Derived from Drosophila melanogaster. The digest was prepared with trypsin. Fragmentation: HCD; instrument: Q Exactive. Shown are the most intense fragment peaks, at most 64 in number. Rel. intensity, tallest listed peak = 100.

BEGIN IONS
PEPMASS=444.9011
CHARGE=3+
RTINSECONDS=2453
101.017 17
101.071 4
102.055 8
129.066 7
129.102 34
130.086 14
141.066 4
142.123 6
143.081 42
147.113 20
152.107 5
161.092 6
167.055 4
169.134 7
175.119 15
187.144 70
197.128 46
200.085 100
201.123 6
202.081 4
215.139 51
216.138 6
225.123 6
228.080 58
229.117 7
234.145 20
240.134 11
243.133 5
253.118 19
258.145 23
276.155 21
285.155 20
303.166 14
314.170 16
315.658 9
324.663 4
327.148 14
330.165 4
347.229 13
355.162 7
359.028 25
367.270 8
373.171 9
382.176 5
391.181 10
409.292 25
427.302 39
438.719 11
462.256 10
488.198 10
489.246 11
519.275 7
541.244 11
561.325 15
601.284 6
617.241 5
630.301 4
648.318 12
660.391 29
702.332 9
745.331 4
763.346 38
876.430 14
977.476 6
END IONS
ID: ELLTLDEKDEK - 99%
Modified residues: none
Matched intensity: 32%
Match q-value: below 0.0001
Taxon: Drosophila melanogaster
Annotation:
- 102.055: a1
- 129.102: y1-H2O
- 130.086: y1-NH3
- 147.113: y1
- 215.139: a2
- 225.123: b2-H2O
- 243.133: b2
- 258.145: y2-H2O
- 276.155: y2
- 315.658: y5-H2O++
- 324.663: y5++
- 330.165: internal TLD
- 373.171: y3-H2O
- 382.176: y6++
- 391.181: y3
- 438.719: y7++
- 488.198: internal DEKD
- 489.246: y8++
- 519.275: y4
- 648.318: y5
- 745.331: y6-H2O
- 763.346: y6
- 876.430: y7
- 977.476: y8